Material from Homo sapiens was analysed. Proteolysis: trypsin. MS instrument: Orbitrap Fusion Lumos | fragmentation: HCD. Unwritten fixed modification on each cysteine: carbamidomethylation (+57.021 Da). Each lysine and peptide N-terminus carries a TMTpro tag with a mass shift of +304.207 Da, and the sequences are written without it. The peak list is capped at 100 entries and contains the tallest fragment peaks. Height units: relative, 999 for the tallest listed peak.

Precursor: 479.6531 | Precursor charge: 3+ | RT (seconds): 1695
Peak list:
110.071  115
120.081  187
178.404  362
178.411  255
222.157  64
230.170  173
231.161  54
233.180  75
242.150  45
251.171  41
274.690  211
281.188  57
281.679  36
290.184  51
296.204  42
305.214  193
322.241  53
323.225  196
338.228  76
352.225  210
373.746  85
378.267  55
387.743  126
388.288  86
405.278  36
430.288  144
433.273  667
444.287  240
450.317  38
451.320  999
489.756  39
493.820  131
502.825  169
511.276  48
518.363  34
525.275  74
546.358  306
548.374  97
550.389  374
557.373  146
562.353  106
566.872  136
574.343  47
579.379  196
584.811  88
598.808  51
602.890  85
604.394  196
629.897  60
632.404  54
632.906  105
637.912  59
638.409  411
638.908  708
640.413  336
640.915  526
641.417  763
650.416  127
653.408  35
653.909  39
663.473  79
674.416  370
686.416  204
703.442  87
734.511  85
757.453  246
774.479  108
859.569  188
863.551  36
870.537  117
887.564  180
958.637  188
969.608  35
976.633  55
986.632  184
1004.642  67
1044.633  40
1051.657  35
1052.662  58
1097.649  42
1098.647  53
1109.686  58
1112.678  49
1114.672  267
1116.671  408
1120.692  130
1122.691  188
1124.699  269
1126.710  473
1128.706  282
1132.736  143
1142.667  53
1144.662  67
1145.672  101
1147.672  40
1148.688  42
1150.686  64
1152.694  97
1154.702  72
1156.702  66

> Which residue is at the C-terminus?
Lysine (K).

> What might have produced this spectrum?
RIEAIVK (99%)

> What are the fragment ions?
[(451.320, "y1"), (550.389, "y2"), (757.453, "b4-NH3"), (444.287, "b5 2+"), (352.225, "b3 2+"), (686.416, "b3-NH3"), (305.214, "cleaved tag"), (859.569, "a5"), (958.637, "a6"), (986.632, "b6"), (887.564, "b5"), (557.373, "b2-NH3"), (493.820, "b6 2+"), (387.743, "b4 2+"), (870.537, "b5-NH3"), (774.479, "b4"), (703.442, "b3"), (734.511, "y4"), (663.473, "y3"), (976.633, "y6"), (231.161, "b1 2+"), (863.551, "y5"), (969.608, "b6-NH3")]

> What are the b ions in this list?
b1, b3, b4, b5 and b6.

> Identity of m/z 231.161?
m/z 231.161 represents b1 2+, namely the first residue (R), charge 2+.

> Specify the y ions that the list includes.
y1, y2, y3, y4, y5 and y6.